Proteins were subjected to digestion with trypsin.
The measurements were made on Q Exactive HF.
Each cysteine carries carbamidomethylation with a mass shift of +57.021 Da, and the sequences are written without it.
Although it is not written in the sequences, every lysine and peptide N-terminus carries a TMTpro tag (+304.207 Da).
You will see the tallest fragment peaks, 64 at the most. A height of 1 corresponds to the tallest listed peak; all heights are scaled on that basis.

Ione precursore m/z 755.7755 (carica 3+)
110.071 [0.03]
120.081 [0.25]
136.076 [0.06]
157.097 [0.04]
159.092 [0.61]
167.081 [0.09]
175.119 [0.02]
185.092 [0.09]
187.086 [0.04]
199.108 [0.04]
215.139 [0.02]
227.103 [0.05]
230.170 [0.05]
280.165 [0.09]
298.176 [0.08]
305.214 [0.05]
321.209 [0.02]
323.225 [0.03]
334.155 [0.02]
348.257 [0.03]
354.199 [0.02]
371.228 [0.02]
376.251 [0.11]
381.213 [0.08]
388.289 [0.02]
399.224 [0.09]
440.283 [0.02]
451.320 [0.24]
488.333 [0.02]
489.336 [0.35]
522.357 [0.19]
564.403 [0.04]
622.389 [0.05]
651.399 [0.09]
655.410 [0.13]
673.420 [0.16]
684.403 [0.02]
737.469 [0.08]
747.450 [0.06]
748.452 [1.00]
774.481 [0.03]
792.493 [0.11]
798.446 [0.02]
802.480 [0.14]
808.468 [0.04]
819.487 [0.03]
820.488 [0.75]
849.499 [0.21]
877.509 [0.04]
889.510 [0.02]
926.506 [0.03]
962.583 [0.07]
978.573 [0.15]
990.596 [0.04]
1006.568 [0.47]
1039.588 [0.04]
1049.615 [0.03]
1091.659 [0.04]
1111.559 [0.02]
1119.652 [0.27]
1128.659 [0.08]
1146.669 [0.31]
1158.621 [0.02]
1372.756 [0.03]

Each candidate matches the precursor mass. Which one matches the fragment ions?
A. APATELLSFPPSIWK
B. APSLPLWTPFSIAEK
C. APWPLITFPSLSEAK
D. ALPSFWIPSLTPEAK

Answer: D, ALPSFWIPSLTPEAK. b and y ions that find a matching peak: 2 for A, 4 for B, 4 for C and 14 for D.

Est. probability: 0.99
Fragment matches:
120.081,imm. F
157.097,PS-CO internal
159.092,imm. W
167.081,PS-H2O internal
185.092,PS internal
199.108,TP internal
215.139,LT internal
227.103,PE internal
280.165,LPS-H2O internal
298.176,LPS internal
305.214,tag ion
334.155,FW internal
348.257,a1
376.251,b1
399.224,PSLT internal
451.320,y1
489.336,b2
522.357,y2
651.399,y3
655.410,b4-H2O
673.420,b4
748.452,y4
792.493,a5
802.480,b5-H2O
820.488,b5
849.499,y5
962.583,y6
978.573,a6
1006.568,b6
1049.615,y7
1091.659,a7
1119.652,b7
1128.659,y8-H2O
1146.669,y8